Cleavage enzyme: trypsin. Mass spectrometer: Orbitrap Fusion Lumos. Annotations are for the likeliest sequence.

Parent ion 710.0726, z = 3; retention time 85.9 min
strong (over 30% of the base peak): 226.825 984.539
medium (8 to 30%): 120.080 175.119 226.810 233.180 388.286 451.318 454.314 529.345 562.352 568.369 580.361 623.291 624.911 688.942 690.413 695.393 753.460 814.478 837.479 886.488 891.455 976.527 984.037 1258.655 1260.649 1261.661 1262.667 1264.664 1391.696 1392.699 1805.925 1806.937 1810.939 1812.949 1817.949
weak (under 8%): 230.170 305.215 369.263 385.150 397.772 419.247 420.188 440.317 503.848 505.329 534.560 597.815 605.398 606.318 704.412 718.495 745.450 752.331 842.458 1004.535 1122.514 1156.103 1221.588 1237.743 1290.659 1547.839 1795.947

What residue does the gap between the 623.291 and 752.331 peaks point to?
Taking the difference yields 129.040, in agreement with glutamate (E), residue mass 129.043.

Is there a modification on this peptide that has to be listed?
Yes, this peptide has a TMTpro tag on the N-terminus and a TMTpro tag on K1.

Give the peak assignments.
568.369 = b5++ | 175.119 = y1 | 120.080 = Imm-F | 1392.699 = y11 isotope | 624.911 = b6++ | 753.460 = b8++ | 454.314 = b3++ | 623.291 = y4 | 1391.696 = y11 | 688.942 = b7++ | 305.215 = whole tag | 1122.514 = y8 | 1221.588 = y9 | 503.848 = b4++ | 369.263 = b1++ | 397.772 = b2++ | 420.188 = y3-NH3 | 752.331 = y5

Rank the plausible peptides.
(tmtpro)-K(tmtpro)GLVELQEWFDR - 0.99
Probably co-isolated: (tmtpro)-WDLGDIIGAR (2+, m/z 710.40): 529.345 = y5 | 606.318 = b2 | 814.478 = y8 | 891.455 = b5 | 1004.535 = b6